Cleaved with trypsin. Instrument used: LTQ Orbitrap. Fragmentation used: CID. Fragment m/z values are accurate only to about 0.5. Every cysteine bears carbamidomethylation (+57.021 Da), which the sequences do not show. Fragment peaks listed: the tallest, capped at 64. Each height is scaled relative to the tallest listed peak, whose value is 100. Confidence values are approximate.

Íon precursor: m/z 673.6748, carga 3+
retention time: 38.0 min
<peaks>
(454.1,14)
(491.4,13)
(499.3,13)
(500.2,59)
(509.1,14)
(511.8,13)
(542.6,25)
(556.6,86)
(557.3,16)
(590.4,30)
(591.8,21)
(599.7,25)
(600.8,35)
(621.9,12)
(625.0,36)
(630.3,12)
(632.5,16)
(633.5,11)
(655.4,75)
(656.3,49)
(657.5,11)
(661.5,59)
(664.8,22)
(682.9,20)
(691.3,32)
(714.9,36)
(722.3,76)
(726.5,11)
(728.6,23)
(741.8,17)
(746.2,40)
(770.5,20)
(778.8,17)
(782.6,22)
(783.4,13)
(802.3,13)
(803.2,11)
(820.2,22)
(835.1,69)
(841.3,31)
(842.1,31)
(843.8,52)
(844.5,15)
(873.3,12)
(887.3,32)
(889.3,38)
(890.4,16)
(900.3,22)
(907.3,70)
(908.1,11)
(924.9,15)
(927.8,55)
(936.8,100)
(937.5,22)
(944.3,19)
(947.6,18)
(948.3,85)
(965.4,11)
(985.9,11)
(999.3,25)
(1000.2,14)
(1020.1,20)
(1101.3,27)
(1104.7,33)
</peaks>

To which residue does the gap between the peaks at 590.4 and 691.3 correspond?
The residue mass of threonine (T) is 101.0, which matches the gap of 100.9.

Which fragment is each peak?
590.4 y5 | 691.3 y6 | 820.2 y7 | 907.3 y8 | 889.3 y15++ | 924.9 y16++ | 999.3 b9 | 500.2 b9++ | 556.6 b10++ | 664.8 b12++ | 843.8 b15++ | 887.3 b16++ | 936.8 b17++ | 802.3 y7-H2O | 1000.2 b9 M+1

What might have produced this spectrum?
GIASHYLQELSETEQSVK [near certain]

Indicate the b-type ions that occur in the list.
b9, b10, b12, b15, b16 and b17.

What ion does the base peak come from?
m/z 936.8 corresponds to b17++, i.e. the first 17 residues (GIASHYLQELSETEQSV), charge 2+.

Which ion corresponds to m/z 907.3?
The peak at m/z 907.3 comes from y8, that is, the last 8 residues (SETEQSVK), charge 1+.

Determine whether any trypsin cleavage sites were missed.
Zero missed sites.